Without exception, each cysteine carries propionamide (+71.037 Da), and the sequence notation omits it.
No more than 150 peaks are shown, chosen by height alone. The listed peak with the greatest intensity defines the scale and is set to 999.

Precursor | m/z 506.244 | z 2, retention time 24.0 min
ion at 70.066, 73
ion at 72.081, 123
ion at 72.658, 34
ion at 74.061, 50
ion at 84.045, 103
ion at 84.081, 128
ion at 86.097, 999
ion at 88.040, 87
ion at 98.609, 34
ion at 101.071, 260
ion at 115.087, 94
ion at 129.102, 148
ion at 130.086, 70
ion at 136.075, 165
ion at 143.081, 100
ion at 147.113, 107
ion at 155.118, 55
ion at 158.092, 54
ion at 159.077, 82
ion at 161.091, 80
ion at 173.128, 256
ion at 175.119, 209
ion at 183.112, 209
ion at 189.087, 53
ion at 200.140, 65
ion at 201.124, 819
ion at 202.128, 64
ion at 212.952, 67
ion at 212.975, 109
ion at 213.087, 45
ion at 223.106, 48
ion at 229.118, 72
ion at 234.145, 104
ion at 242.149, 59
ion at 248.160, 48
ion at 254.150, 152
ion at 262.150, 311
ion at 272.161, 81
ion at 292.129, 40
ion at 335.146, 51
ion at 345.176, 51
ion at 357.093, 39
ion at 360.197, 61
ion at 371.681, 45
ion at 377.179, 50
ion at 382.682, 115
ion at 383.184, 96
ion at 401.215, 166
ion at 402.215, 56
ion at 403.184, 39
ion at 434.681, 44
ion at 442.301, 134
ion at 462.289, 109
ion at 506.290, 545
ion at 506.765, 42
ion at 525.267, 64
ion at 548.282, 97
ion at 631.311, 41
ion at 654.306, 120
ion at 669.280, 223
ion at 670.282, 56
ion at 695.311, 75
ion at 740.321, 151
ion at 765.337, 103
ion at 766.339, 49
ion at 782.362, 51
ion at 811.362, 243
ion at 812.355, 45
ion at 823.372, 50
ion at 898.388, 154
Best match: LSAAYEDSR
Estimated confidence: 0.99
PTMs: none | Calculated monoisotopic mass: 1010.4669 Da | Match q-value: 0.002 | Neutral mass: 1010.473 Da | Order taken from the database: Y5-E6
Explained peaks:
imm E-18	84.05
imm L/I	86.10
imm D	88.04
int AA-28	115.09
imm Y	136.08
int AA	143.08
y1-17	158.09
int SA	159.08
a2	173.13
y1	175.12
b2-18	183.11
b2	201.12
b2 M+1	202.13
b3-18	254.15
y2	262.15
b3	272.16
y5^2	335.15
y3	377.18
y5	669.28
y5 M+1	670.28
y6	740.32
y7	811.36
y8	898.39

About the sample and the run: The sample comes from Bos taurus. The sample: strain: German Holstein; material: kidney cortex and medulla; medium: total mixed ration, 15% crude protein. For digestion, trypsin was used. The measurements were made on Q Exactive HF.